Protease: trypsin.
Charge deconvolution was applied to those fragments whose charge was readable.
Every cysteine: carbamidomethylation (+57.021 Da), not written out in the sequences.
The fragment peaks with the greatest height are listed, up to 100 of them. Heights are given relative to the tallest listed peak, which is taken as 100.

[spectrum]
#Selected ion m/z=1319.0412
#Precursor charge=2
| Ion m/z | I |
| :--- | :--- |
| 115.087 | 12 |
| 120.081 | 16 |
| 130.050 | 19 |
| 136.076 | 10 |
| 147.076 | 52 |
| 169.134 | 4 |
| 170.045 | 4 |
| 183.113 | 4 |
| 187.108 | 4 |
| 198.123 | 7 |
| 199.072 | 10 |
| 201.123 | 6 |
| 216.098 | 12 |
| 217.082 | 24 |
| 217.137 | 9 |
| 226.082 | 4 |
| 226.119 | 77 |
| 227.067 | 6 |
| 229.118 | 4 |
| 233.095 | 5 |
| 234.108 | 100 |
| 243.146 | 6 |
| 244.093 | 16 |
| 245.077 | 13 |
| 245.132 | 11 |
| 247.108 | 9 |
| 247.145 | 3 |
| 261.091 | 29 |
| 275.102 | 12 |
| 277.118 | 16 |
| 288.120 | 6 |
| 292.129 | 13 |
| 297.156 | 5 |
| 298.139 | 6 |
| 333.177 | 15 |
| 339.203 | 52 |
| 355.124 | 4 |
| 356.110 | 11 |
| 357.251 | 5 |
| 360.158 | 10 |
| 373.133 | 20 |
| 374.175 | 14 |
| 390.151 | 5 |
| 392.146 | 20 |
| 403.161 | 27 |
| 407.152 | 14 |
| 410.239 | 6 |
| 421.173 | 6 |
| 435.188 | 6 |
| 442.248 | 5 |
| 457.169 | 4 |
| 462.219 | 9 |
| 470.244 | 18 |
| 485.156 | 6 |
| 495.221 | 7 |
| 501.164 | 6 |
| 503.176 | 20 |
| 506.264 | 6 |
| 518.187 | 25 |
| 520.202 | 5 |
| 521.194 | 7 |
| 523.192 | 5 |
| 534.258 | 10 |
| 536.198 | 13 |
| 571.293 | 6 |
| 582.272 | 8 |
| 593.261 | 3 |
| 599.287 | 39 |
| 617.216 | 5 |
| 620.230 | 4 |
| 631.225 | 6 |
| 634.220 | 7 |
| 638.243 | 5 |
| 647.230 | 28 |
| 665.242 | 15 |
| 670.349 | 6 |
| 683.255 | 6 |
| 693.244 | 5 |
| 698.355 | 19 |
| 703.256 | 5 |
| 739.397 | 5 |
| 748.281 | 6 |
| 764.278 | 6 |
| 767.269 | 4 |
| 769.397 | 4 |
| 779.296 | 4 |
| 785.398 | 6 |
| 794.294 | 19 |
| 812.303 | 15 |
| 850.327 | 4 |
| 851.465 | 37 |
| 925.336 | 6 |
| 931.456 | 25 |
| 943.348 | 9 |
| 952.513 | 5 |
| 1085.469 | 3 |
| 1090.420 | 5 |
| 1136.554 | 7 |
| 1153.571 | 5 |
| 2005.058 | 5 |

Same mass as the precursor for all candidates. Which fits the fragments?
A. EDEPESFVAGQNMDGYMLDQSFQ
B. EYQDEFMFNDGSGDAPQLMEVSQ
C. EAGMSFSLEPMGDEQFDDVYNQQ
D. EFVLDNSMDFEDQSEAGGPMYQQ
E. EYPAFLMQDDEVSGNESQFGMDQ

Pick B, EYQDEFMFNDGSGDAPQLMEVSQ. b and y ions matched: 2 for A, 12 for B, 1 for C, 2 for D and 1 for E.

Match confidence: very high, 99%
What each peak is: 120.081 [F immonium], 130.050 [y1-NH3], 136.076 [Y immonium], 147.076 [y1], 216.098 [y2-H2O], 217.082 [y2-NH3], 234.108 [y2], 244.093 [GDA internal], 275.102 [b2-H2O], 297.156 [APQ internal], 333.177 [y3], 339.203 [PQL internal], 355.124 [QDE-H2O internal], 360.158 [MEV internal], 373.133 [QDE internal], 374.175 [LME internal], 392.146 [DEF internal], 403.161 [b3-H2O], 410.239 [APQL internal], 421.173 [b3], 462.219 [y4], 470.244 [PQLM internal], 518.187 [b4-H2O], 520.202 [QDEF internal], 536.198 [b4], 593.261 [y5], 599.287 [PQLME internal], 647.230 [b5-H2O], 665.242 [b5], 698.355 [PQLMEV internal], 794.294 [b6-H2O], 812.303 [b6], 925.336 [b7-H2O], 931.456 [y8], 943.348 [b7], 1090.420 [b8]